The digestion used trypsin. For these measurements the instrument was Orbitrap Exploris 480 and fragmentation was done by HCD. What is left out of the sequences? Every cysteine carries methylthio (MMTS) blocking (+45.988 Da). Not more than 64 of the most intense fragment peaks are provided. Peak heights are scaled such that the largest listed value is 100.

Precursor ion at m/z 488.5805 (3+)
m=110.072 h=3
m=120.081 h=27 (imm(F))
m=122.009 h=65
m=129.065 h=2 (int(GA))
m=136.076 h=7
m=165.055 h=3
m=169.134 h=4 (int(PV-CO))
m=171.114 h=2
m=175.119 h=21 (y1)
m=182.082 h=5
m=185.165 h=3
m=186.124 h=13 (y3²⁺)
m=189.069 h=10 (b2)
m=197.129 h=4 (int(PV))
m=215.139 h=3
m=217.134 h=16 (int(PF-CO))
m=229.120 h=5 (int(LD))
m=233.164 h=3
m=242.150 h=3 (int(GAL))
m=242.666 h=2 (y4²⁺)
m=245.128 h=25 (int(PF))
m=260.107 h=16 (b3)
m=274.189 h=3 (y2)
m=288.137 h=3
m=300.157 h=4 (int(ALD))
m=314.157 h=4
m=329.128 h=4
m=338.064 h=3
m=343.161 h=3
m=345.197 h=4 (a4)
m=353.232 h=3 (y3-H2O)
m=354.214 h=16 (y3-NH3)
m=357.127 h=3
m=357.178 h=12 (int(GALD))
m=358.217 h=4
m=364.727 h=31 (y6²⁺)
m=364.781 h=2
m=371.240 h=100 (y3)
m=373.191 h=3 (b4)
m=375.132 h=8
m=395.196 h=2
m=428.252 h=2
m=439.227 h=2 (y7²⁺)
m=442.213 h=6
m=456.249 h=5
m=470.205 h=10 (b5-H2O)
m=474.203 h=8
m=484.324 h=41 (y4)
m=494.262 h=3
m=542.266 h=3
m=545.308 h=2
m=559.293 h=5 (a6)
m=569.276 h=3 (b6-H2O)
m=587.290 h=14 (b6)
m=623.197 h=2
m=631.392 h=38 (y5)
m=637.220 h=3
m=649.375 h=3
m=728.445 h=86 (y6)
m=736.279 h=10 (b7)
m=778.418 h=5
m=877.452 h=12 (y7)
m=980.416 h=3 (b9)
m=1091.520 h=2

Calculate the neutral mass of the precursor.
Applying (m/z − 1.00728) × 3 yields 1462.720 Da.

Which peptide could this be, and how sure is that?
MGALDVCPFIPVR (almost certain)